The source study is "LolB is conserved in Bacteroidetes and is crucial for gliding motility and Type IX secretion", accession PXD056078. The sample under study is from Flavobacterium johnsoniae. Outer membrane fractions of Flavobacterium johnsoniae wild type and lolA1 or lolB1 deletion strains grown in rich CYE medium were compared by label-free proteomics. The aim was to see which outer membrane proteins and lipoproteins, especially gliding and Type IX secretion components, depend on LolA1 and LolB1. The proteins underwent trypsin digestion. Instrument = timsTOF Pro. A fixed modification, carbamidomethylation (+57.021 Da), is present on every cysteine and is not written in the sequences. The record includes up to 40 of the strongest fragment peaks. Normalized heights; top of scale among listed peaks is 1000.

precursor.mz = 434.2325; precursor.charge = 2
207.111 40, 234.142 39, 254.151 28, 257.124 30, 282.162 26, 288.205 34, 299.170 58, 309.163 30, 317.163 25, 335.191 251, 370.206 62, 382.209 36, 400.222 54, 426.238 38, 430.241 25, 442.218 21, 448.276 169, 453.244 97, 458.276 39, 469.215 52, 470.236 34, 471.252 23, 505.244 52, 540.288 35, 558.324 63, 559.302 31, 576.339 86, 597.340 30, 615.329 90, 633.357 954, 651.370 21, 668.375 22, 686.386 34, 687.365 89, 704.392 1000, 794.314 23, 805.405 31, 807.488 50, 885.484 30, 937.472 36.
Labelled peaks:
234.142	y2 +SK
335.191	y3 +T
448.276	y4 +I
576.339	y5 +Q
633.357	y6 +G
704.392	y7 +A
558.324	y5-H2O
559.302	y5-NH3
686.386	y7-H2O
687.365	y7-NH3
207.111	a2
257.124	int. AGQ
299.170	int. GQI
370.206	int. AGQI
Likeliest peptide: YAGQITSK (very high)
Modified residues: none
Molecular formula: C38H62N10O13
Precursor error: +0.8 ppm
Explained intensity: 75%
Cleavages seen: 6 of 7
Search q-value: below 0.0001
Protein match: Iron complex outermembrane recepter protein (SAMN05444388_113106, A0A1M5UDH3)
Position in protein: 436-443
Observed mass: 866.450 Da